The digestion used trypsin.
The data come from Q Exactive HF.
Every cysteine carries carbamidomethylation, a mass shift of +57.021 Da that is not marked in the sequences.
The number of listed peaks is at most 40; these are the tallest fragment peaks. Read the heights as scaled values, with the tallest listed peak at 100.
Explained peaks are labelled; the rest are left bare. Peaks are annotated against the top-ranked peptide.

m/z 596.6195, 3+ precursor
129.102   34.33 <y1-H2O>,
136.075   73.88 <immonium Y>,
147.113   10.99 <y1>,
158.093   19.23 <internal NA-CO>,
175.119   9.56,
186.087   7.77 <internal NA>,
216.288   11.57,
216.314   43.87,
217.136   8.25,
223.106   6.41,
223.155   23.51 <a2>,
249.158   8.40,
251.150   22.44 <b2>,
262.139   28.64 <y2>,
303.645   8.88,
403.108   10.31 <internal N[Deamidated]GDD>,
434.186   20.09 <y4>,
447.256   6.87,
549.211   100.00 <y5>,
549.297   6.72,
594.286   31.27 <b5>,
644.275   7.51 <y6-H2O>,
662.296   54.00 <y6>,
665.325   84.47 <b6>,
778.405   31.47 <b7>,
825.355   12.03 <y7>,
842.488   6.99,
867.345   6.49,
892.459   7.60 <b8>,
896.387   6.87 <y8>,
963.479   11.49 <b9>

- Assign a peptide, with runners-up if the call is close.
  - HIVEDALNAYIN[Deamidated]GDDK [99%]

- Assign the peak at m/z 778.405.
  For m/z 778.405, the assignment is b7: the first 7 residues (HIVEDAL), charge 1+.

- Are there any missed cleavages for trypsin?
  No site was missed.

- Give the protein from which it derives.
  Phosphate-specific transport system accessory protein PhoU (phoU, A0AAX1K416), residues 130 to 145.

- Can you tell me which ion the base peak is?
  The ion y5 gives the peak at m/z 549.211; it corresponds to the last 5 residues (NGDDK), charge 1+.